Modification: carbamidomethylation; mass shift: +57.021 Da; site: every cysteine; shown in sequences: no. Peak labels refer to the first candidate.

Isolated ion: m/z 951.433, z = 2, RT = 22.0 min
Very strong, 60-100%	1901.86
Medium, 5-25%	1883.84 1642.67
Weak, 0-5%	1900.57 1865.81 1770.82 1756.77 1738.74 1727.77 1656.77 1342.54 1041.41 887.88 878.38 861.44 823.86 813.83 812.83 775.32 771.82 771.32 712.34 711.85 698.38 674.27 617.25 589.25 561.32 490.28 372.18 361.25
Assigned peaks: 361.25 -> y3 | 561.32 -> y5 | 589.25 -> a5 | 617.25 -> b5 | 674.27 -> b6 | 698.38 -> y6 | 711.85 -> y12++ | 712.34 -> y12++ M+1 | 771.32 -> b13++ | 771.82 -> b13++ M+1 | 812.83 -> b14-H2O++ | 861.44 -> y7 | 878.38 -> b15++ | 1041.41 -> b9 | 1642.67 -> b14 | 1656.77 -> y14 | 1738.74 -> b15-NH3 | 1770.82 -> y15 | 1901.86 -> precursor
Rank 1: MNFSHGSHE(me)YHGE(me)TIK [70%]
Measured neutral mass: 1900.851 Da

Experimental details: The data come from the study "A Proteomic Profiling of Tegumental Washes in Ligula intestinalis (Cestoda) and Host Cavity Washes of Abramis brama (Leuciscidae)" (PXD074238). Proteins were digested with trypsin. Source instrument: timsTOF Pro.